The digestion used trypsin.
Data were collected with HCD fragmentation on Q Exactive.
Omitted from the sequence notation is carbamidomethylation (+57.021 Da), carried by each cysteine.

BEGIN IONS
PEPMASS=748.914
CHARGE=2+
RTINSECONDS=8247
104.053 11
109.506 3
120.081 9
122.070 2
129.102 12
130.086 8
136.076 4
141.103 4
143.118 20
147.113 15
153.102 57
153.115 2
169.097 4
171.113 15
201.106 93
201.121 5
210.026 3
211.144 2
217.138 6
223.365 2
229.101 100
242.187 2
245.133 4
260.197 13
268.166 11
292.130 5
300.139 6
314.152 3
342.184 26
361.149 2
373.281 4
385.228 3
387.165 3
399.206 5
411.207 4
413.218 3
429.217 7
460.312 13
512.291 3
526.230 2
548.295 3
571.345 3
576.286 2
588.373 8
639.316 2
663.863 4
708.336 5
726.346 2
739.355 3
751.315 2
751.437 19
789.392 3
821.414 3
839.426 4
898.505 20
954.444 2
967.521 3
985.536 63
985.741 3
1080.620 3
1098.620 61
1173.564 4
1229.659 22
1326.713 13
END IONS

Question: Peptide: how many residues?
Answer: The peptide is 13 residues long.

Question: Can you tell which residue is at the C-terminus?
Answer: Lysine [K].

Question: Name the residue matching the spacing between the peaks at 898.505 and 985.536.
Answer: For a gap of 87.031, the match is serine (S), with residue mass 87.032.

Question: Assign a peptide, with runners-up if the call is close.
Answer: VAPMLSFYQSLLK
Confidence: 99%

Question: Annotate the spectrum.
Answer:
229.10  internal PM
201.11  internal PM-CO
985.54  y8
1098.62  y9
153.10  b2-H2O
342.18  internal PML
1229.66  y10
898.51  y7
143.12  a2
751.44  y6
147.11  y1
171.11  b2
1326.71  y11
460.31  y4
260.20  y2
129.10  y1-H2O
104.05  M immonium
268.17  b3
120.08  F immonium
588.37  y5
130.09  y1-NH3
429.22  internal PMLS
300.14  internal APM
217.14  internal ML-CO
292.13  internal YQ
399.21  b4
136.08  Y immonium
169.10  internal AP
663.86  y11^2
141.10  internal AP-CO
373.28  y3
245.13  internal ML
967.52  y8-H2O
571.35  y5-NH3
512.29  b5
242.19  y2-H2O
526.23  internal SFYQ
576.29  internal PMLSF

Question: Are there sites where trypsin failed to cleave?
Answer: No missed cleavages.

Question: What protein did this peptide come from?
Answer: Uncharacterized protein (LtaPh_1612200, A0A640KCQ4, Leishmania tarentolae), residues 1609 to 1621.

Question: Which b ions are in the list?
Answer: b2, b3, b4 and b5.